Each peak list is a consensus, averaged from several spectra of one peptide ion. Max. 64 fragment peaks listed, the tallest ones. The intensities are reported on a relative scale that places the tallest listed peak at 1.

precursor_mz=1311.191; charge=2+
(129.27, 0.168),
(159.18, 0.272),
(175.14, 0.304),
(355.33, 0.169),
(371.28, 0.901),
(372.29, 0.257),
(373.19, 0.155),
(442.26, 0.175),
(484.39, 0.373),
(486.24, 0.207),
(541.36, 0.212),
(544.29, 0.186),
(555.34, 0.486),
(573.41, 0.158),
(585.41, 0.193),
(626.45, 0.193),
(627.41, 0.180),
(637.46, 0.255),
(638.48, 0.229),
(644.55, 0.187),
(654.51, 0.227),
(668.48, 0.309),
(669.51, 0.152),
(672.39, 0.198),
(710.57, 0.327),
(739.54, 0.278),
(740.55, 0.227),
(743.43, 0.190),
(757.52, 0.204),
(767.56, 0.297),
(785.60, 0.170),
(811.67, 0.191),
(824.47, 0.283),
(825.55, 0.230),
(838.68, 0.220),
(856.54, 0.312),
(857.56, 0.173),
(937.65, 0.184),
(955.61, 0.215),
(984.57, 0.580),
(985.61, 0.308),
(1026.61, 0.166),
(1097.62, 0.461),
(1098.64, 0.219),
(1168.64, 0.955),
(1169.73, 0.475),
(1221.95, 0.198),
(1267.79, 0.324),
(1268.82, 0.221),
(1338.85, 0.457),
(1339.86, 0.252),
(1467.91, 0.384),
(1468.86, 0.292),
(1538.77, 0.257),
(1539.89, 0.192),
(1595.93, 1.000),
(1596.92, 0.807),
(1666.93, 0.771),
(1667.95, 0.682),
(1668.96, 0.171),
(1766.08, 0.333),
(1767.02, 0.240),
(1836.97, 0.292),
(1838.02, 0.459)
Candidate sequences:
1. VSWADLIAVAGAEAVALC[+57.0215]GGPEIPVR (0.99)
Formula: C117H189N31O35S; Matched intensity: 72%; Bond coverage: 18 of 25
Fragment ions: 175.14 (y1), 371.28 (y3), 484.39 (y4), 710.57 (y6), 767.56 (y7), 824.47 (y8), 984.57 (y9), 1097.62 (y10), 1168.64 (y11), 1267.79 (y12), 1338.85 (y13), 1467.91 (y14), 1538.77 (y15), 1595.93 (y16), 1666.93 (y17), 1766.08 (y18), 672.39 (b6), 785.60 (b7), 856.54 (b8), 955.61 (b9), 1026.61 (b10), 355.33 (b3-H2O), 541.36 (b5-H2O), 654.51 (b6-H2O), 937.65 (b9-H2O), 757.52 (a7), 1836.97 (y19 or b19-H2O), 372.29 (y3 13C), 857.56 (b8 13C), 985.61 (y9 13C), 1098.64 (y10 13C), 1169.73 (y11 13C), 1268.82 (y12 13C), 1339.86 (y13 13C), 1468.86 (y14 13C), 1539.89 (y15 13C), 1596.92 (y16 13C), 1667.95 (y17 13C), 1767.02 (y18 13C)

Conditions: Origin (species): Zea mays. The fragmentation method was HCD. Fragment tolerance: 0.5 m/z.